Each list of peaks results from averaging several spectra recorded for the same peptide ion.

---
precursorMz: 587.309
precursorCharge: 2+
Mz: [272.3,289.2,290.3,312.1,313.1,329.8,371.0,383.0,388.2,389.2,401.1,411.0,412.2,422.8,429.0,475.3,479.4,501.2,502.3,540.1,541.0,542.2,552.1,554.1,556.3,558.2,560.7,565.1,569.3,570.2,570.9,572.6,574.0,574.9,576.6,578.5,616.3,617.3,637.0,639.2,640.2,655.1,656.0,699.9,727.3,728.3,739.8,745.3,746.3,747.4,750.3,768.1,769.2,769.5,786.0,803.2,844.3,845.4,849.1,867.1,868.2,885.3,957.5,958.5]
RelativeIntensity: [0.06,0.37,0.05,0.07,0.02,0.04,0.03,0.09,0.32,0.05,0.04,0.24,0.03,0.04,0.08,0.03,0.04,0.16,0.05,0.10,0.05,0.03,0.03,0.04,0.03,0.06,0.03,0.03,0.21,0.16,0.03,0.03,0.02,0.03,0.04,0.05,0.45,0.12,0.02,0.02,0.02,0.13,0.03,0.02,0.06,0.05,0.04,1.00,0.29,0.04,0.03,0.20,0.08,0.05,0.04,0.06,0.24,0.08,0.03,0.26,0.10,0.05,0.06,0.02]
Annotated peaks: 289.2 (y2), 312.1 (b3-H2O), 388.2 (y3), 389.2 (y3 isotope), 401.1 (a4), 501.2 (y4), 502.3 (y4 isotope), 540.1 (b5-H2O), 541.0 (b5-H2O isotope), 558.2 (b5), 616.3 (y5), 617.3 (y5 isotope), 727.3 (y6-H2O), 745.3 (y6), 746.3 (y6 isotope), 844.3 (y7), 845.4 (y7 isotope), 885.3 (b8), 957.5 (y8), 958.5 (y8 isotope)
Putative IDs:
1. ESLVEDLVNR (99%)
PTMs: none
Chemical formula: C49H84N14O19

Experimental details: The analysed material came from Escherichia coli. Fragmented by CID. Fragment m/z values are accurate only to about 0.5.